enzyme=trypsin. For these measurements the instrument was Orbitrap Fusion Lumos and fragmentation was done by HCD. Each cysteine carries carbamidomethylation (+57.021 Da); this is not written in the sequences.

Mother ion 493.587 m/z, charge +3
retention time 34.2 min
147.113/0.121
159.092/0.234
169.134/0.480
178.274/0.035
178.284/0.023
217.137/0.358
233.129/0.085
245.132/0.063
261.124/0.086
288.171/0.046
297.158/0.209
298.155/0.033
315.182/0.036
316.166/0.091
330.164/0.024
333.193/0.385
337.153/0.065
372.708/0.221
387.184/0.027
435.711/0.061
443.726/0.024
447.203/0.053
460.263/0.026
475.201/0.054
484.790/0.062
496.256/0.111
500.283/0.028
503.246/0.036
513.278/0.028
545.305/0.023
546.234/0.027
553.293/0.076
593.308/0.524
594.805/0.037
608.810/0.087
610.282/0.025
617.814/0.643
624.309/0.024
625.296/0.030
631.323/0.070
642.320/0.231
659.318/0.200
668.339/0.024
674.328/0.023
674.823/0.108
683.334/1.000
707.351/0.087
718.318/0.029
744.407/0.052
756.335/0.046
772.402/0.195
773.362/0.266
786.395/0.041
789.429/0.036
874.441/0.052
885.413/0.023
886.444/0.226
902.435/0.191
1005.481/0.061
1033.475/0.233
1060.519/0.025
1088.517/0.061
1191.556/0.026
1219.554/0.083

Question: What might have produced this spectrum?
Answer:
1) LMERELNPYWK: 99%

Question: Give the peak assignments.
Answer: 147.113: y1; 333.193: y2; 496.256: y3; 593.308: y4; 297.158: y4++; 707.351: y5; 553.293: y8++; 617.814: y9++; 683.334: y10++; 245.132: b2; 659.318: b5; 330.164: b5++; 772.402: b6; 886.444: b7; 443.726: b7++; 315.182: y2-H2O; 316.166: y2-NH3; 608.810: y9-H2O++; 674.328: y10-H2O++; 674.823: y10-NH3++; 217.137: a2; 631.323: a5; 744.407: a6; 233.129: int. PY-CO; 261.124: int. PY; 447.203: int. PYW; 513.278: int. RELN; 546.234: int. MERE; 159.092: W immonium

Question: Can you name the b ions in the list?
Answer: b2, b5, b6 and b7.